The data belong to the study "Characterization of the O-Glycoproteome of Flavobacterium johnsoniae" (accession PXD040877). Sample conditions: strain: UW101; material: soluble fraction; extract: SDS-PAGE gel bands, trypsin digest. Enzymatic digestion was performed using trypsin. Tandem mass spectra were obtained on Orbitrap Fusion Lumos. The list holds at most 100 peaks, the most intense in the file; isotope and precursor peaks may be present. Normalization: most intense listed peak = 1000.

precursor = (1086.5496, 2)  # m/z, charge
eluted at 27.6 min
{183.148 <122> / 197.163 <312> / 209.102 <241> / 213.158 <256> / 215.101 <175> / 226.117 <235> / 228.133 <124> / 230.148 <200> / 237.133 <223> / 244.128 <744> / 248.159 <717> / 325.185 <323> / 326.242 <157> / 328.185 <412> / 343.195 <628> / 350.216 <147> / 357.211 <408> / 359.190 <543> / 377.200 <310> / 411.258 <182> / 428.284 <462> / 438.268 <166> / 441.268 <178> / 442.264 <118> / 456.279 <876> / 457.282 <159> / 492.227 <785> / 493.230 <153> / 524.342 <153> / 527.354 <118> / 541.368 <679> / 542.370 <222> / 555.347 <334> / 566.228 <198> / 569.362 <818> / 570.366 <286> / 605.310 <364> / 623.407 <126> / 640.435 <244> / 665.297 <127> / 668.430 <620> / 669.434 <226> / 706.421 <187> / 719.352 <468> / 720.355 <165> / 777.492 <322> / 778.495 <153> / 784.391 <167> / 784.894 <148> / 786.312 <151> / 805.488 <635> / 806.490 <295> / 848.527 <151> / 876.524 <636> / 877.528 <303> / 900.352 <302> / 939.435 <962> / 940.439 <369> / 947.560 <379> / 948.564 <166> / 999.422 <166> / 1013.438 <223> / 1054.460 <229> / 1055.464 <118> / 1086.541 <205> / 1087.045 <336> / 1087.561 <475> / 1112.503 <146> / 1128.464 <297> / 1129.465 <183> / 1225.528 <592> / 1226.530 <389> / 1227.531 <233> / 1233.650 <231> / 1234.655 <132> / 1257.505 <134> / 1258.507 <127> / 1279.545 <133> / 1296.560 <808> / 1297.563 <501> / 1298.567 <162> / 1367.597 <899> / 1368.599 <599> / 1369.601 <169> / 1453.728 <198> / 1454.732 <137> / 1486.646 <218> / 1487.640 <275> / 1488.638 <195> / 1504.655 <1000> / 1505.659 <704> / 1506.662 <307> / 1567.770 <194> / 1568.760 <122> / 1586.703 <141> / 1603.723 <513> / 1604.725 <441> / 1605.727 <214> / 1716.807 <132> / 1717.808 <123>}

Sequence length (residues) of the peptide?
The peptide has 20 residues.

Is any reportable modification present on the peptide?
No modification to report.

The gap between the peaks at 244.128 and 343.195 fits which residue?
Subtraction gives 99.067, which matches the residue mass of valine (V) (99.068).

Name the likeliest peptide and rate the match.
KDVLIVHAAGNDGYNIDETK [90%]

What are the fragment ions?
1504.66: y14, 939.44: y8, 1367.60: y13, 456.28: b4, 569.36: b5, 1296.56: y12, 492.23: y4, 244.13: b2, 248.16: y2, 1505.66: y14 M+1, 541.37: a5, 876.52: b8, 805.49: b7, 343.20: b3, 668.43: b6, 1368.60: y13 M+1, 1225.53: y11, 359.19: y3-H2O, 1603.72: y15, 1297.56: y12 M+1, 719.35: y6, 428.28: a4, 1604.73: y15 M+1, 328.19: int. DVL, 1226.53: y11 M+1, 947.56: b9, 940.44: y8 M+1, 605.31: y5, 1087.05: precursor++ M+1, 325.19: b3-H2O, 777.49: a7, 377.20: y3, 1506.66: y14 M+2, 877.53: b8 M+1, 806.49: b7 M+1, 570.37: b5 M+1, 1487.64: y14-NH3, 213.16: int. VL, 640.44: a6, 209.10: int. HA, 226.12: b2-H2O, 1227.53: y11 M+2, 1233.65: b12, 1054.46: y9, 669.43: b6 M+1, 237.13: int. VH, 542.37: a5 M+1, 1486.65: y14-H2O, 1605.73: y15 M+2, 1086.54: precursor++, 230.15: y2-H2O, 1453.73: b14, 1488.64: y14-NH3 M+1, 1567.77: b15, 441.27: int. DVLI, 215.10: int. DV, 1369.60: y13 M+2, 784.39: b15++, 438.27: b4-H2O, 948.56: b9 M+1, 720.36: y6 M+1, 1298.57: y12 M+2, 457.28: b4 M+1, 326.24: int. VLI, 778.50: a7 M+1, 493.23: y4 M+1, 848.53: a8, 784.89: b15++ M+1, 350.22: int. IVH, 1586.70: y15-NH3, 1454.73: b14 M+1, 1279.55: y12-NH3, 1234.66: b12 M+1, 1716.81: y16, 228.13: int. NI, 1717.81: y16 M+1, 1568.76: b15 M+1, 1055.46: y9 M+1

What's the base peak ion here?
The signal at m/z 1504.655 is annotated y14: the last 14 residues (HAAGNDGYNIDETK), charge 1+.